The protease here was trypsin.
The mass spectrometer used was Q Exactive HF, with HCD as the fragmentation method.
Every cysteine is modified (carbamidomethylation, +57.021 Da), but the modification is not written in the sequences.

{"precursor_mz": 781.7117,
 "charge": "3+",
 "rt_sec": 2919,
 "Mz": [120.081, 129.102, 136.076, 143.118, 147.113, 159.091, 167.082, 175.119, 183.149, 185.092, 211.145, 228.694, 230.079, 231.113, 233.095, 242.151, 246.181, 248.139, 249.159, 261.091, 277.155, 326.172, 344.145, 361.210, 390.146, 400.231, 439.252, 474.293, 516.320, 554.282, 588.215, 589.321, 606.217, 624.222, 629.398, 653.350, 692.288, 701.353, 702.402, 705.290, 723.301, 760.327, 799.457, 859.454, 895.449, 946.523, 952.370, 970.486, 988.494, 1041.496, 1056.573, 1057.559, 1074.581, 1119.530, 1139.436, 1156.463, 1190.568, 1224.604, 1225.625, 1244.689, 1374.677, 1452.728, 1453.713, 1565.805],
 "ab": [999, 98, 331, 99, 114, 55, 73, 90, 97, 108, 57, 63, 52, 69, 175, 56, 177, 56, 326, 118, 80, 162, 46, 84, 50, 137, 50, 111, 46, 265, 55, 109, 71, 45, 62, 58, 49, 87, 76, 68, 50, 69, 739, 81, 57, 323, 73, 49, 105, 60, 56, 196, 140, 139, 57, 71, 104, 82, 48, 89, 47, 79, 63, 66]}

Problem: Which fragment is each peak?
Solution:
120.081: imm F
129.102: y1-H2O
147.113: y1
183.149: internal PL-CO
211.145: internal PL
230.079: internal DN
233.095: a2
242.151: internal IQ
246.181: y2
261.091: b2
326.172: internal PLD
344.145: internal DLD
361.210: y3
390.146: b3-H2O
400.231: y7²⁺
439.252: internal PLDL
474.293: y4
554.282: internal PLDLD
589.321: y5
606.217: b5-H2O
653.350: internal PLDLDV
702.402: y6
705.290: b6-H2O
723.301: b6
799.457: y7
946.523: y8
952.370: b8
1056.573: y9-H2O
1057.559: y9-NH3
1074.581: y9
1139.436: b10-NH3
1156.463: b10
1244.689: y11

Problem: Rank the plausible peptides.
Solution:
- EMFTDVDNFGIQFPLDLDVK | firm, 99%

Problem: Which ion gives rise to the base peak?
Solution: That's imm F at m/z 120.081, in other words the immonium ion of phenylalanine.